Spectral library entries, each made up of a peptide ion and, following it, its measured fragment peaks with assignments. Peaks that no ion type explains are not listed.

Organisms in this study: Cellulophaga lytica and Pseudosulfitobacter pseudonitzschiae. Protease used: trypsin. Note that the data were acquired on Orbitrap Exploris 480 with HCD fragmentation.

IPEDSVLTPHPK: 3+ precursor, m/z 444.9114
102.055 = 14 <Imm-E>, 110.071 = 16 <Imm-H>, 129.102 = 75 <y1-H2O>, 130.087 = 16 <y1-NH3>, 147.113 = 37 <y1>, 244.165 = 81 <y2>, 336.168 = 13 <int TPH>, 342.130 = 41 <int PED>,
381.224 = 33 <y3>, 429.162 = 29 <int PEDS>, 478.278 = 100 <y4>, 524.234 = 14 <b5-H2O>, 528.229 = 35 <int PEDSV>, 542.247 = 44 <b5>, 579.325 = 61 <y5>, 610.324 = 24 <y11 2+>,
613.322 = 19 <a6>, 623.305 = 31 <b6-H2O>, 641.313 = 64 <b6>, 674.396 = 21 <y6-H2O>, 692.407 = 51 <y6>, 754.406 = 12 <b7>
Match confidence: high

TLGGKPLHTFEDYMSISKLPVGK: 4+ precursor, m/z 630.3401
104.053 = 12 <Imm-M>, 110.071 = 5 <Imm-H>, 120.081 = 6 <Imm-F>, 129.102 = 35 <y1-H2O>, 136.076 = 11 <Imm-Y>, 147.112 = 6 <y1>, 186.123 = 6 <y2-H2O>, 187.144 = 100 <a2>,
204.135 = 15 <y2>, 215.139 = 18 <b2>, 216.134 = 6 <int SK>, 364.736 = 7 <y7 2+>, 400.256 = 33 <y4>, 464.794 = 6 <y9 2+>, 513.341 = 13 <y5>, 530.316 = 5 <y10 2+>,
576.810 = 7 <y21 4+>, 611.854 = 4 <y11 2+>, 625.836 = 5 <prec-H2O 4+>, 626.086 = 8 <prec-NH3 4+>, 626.333 = 6 <prec-NH3 4+ isotope>, 641.440 = 8 <y6>, 648.836 = 20 <b12 2+>, 688.032 = 5 <y18 3+>,
728.467 = 34 <y7>, 730.363 = 12 <b13 2+>, 768.740 = 36 <y21 3+>, 795.888 = 5 <b14 2+>, 807.428 = 5 <y14 2+>, 830.398 = 10 <b15-H2O 2+>, 839.397 = 6 <b15 2+>, 841.554 = 9 <y8>,
857.937 = 5 <y15 2+>, 926.477 = 5 <y16 2+>, 928.585 = 22 <y9>, 1031.543 = 12 <y18 2+>, 1059.626 = 6 <y10>
Match confidence: high

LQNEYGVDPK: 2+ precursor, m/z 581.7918
101.071 = 7 <Imm-Q>, 129.102 = 39 <y1-H2O>, 130.087 = 9 <y1-NH3>, 136.076 = 9 <Imm-Y>, 147.113 = 19 <y1>, 225.124 = 15 <b2-NH3>, 226.155 = 12 <y2-H2O>, 242.150 = 30 <b2>,
244.166 = 100 <y2>, 338.182 = 30 <b3-H2O>, 339.166 = 6 <b3-NH3>, 356.193 = 10 <b3>, 359.193 = 11 <y3>, 407.156 = 10 <int NEY>, 435.188 = 14 <int YGVD>, 515.283 = 17 <y5>,
678.347 = 17 <y6>, 904.413 = 7 <y8-NH3>, 921.433 = 61 <y8>, 1032.464 = 13 <y9-NH3>
Match confidence: high

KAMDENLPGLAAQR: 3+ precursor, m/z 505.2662
101.071 = 5 <Imm-Q>, 155.081 = 11 <int PG>, 175.119 = 7 <y1>, 200.139 = 2 <b2>, 228.134 = 3 <int NL>, 244.094 = 2 <int EN>, 268.167 = 3 <int LPG>, 286.151 = 2 <y2-NH3>,
303.178 = 4 <y2>, 331.180 = 3 <b3>, 356.709 = 54 <y7 2+>, 359.117 = 3 <int DEN>, 374.215 = 15 <y3>, 410.241 = 2 <int PGLAA>, 445.251 = 36 <y4>, 490.160 = 2 <int MDEN>,
557.239 = 3 <b5-H2O>, 558.336 = 13 <y5>, 575.251 = 11 <b5>, 615.358 = 52 <y6>, 689.293 = 43 <b6>, 695.385 = 4 <y7-NH3>, 712.411 = 100 <y7>, 784.367 = 2 <b7-H2O>,
785.354 = 5 <b7-NH3>, 802.379 = 25 <b7>, 956.455 = 8 <b9>
Match confidence: high

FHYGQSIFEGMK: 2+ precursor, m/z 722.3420
104.053 = 2 <Imm-M>, 110.071 = 12 <Imm-H>, 120.081 = 5 <Imm-F>, 129.102 = 10 <y1-H2O>, 130.086 = 4 <y1-NH3>, 136.076 = 3 <Imm-Y>, 147.113 = 9 <y1>, 257.140 = 23 <a2>,
273.133 = 3 <int HY-CO>, 278.155 = 4 <y2>, 285.135 = 100 <b2>, 301.129 = 6 <int HY>, 334.142 = 3 <int FEG>, 335.175 = 13 <y3>, 430.189 = 2 <b3-H2O>, 446.209 = 2 <y4-H2O>,
448.198 = 26 <b3>, 464.219 = 11 <y4>, 611.287 = 19 <y5>, 633.279 = 4 <b5>, 640.299 = 2 <y11-NH3 2+>, 648.806 = 38 <y11 2+>, 702.301 = 3 <b6-H2O>, 724.370 = 4 <y6>,
811.406 = 10 <y7>, 815.384 = 4 <b7-H2O>, 833.391 = 4 <b7>, 922.442 = 3 <y8-NH3>, 939.462 = 4 <y8>, 980.468 = 4 <b8>, 996.484 = 45 <y9>, 1109.508 = 3 <b9>,
1141.534 = 2 <y10-H2O>, 1159.546 = 89 <y10>, 1166.520 = 4 <b10>
Match confidence: high